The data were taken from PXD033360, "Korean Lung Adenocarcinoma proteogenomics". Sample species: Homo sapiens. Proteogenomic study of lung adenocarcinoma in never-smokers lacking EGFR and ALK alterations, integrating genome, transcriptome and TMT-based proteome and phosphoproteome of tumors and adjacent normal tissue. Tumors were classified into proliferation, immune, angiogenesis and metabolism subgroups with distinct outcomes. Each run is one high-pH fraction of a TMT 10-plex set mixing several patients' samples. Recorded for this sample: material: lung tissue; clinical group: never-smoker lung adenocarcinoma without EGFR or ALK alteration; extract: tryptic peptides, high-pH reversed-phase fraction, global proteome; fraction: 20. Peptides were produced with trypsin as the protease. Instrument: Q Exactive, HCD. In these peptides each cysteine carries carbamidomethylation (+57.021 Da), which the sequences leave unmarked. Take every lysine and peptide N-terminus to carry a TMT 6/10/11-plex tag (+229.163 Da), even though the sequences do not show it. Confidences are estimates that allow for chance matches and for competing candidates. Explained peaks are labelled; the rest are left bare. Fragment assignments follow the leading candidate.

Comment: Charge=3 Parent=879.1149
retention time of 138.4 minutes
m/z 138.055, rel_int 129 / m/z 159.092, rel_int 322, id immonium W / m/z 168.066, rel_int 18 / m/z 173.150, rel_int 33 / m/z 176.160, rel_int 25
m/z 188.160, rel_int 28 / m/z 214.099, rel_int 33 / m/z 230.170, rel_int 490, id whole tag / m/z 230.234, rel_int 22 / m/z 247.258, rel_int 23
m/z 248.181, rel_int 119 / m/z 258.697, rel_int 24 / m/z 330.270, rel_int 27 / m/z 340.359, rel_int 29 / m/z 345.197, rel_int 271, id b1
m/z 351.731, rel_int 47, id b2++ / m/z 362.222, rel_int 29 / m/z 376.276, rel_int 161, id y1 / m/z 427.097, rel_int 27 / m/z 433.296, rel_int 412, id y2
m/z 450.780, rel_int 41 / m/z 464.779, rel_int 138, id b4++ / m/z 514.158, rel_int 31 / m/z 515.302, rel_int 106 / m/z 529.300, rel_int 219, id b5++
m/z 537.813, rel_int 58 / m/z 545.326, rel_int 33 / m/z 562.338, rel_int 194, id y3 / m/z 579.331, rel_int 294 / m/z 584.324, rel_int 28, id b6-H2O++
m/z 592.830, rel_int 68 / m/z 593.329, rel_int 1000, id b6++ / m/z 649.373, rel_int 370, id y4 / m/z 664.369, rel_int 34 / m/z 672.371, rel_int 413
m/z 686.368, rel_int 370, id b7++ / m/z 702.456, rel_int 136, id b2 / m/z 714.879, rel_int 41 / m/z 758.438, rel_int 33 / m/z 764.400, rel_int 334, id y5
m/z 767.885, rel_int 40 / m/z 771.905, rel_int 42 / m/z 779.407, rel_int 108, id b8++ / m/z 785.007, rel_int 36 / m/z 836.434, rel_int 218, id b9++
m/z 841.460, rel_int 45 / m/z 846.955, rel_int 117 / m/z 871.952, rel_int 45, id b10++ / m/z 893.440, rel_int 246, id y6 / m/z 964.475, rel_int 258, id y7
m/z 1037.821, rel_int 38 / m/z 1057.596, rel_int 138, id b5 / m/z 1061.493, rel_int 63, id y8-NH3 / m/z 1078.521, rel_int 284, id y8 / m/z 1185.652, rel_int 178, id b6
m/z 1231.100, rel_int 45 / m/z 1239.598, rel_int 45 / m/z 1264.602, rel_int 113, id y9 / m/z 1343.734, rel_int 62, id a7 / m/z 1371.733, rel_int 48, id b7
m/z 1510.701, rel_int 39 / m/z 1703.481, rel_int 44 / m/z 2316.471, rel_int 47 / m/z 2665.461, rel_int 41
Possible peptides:
- DKPEEQWWNAEDSEGK [almost certain]
Formula: C108[13C]12H178N25[15N]3O38 | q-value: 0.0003 | Protein's organism: Homo sapiens | Precursor neutral mass: 2634.323 Da | Residues whose order the peaks leave open: P3-E4